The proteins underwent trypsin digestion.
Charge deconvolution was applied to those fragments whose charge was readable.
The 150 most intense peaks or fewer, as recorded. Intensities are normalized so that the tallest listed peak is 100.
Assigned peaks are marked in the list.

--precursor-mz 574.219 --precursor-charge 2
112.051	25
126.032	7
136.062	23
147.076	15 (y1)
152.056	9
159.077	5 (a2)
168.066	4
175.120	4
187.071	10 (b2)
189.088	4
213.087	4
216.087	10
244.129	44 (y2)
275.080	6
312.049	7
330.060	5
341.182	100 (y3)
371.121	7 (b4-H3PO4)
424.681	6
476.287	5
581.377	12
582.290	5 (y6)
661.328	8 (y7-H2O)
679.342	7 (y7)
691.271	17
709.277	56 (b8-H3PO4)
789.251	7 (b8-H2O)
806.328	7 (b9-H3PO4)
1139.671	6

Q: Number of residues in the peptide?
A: 11 amino acid residues.

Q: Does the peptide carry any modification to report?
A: Yes. Present: phosphorylation on S4.

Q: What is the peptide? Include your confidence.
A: DADS[+79.9663]PPGSPPQ - secure, 98%

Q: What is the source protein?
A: Sorting nexin-8 (A0A913X5M4), residues 506 to 516.